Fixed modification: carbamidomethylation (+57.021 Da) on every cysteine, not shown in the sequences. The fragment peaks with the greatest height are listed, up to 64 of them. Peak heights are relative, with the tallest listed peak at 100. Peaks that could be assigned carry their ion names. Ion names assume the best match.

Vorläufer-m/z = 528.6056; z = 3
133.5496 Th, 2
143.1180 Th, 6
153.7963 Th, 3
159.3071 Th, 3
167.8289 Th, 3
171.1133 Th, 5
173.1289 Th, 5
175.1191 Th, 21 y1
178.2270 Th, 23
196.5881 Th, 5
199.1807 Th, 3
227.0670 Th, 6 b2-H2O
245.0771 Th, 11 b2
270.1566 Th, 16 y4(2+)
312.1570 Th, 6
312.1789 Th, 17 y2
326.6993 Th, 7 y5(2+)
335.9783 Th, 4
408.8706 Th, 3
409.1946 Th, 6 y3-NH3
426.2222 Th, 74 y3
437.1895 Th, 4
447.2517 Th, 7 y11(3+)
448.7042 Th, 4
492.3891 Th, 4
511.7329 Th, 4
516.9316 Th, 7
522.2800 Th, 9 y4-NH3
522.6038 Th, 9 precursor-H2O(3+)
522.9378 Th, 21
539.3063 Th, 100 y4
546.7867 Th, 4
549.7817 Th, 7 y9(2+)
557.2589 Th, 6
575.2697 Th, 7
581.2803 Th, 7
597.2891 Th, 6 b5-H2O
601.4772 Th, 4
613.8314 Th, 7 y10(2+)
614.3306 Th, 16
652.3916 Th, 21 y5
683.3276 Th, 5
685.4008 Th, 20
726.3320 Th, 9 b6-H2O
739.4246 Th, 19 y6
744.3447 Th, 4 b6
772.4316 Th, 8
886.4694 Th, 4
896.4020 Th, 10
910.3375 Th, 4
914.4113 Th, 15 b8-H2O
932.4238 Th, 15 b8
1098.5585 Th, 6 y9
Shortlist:
1. EDIKEETSIINHR - confident, 99%
Chemical formula: C66H110N20O25 | Calculated monoisotopic mass: 1582.7951 Da | Precursor error: -0.1 ppm | Intensity explained: 65% | Backbone bonds with an ion: 10 of 12 | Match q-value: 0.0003 | Taxon: Plasmodium berghei | Neutral mass: 1582.795 Da

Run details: The analysed material came from Plasmodium berghei ANKA. Conditions of this sample: strain: ANKA. Digestion enzyme: trypsin. Instrument for these spectra: Orbitrap Fusion Lumos.